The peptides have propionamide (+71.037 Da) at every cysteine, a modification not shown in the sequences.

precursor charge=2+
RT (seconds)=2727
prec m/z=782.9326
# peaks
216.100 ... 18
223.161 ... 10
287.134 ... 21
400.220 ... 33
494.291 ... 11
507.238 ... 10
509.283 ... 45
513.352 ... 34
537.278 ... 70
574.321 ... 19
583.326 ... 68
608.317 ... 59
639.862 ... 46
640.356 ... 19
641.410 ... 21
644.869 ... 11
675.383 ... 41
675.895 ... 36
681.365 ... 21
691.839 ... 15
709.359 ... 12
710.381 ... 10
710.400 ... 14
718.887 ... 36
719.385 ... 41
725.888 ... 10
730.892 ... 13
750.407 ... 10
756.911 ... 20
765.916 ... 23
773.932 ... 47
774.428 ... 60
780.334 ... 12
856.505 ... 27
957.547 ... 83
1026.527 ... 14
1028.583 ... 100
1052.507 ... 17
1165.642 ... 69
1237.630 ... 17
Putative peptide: SQALHATSQQPLRK - 99%
Modifications: none
Elemental formula: C66H113N23O21
Theoretical neutral mass: 1563.8481 Da
Explained intensity: 74%
Cleavages seen: 8 of 13
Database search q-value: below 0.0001
Measured neutral mass: 1563.851 Da
Specificity: one end was not made by the enzyme
Fragment assignments:
513.352: y4
641.410: y5
856.505: y7
957.547: y8
1028.583: y9
1165.642: y10
583.326: y10^2
639.862: y11^2
675.383: y12^2
216.100: b2
287.134: b3
400.220: b4
537.278: b5
608.317: b6
709.359: b7
1052.507: b10
574.321: y10-H2O^2
730.892: y13-NH3^2
509.283: a5
681.365: a7
773.932: p-H2O^2
774.428: p-NH3^2

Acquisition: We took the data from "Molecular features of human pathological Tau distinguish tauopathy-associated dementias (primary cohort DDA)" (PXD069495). Sample species: Homo sapiens. Sample conditions: material: cerebral cortex; clinical group: Alzheimer disease; extract: sarkosyl-insoluble fraction. Proteins were subjected to digestion with trypsin. Tandem mass spectra were obtained on timsTOF Pro.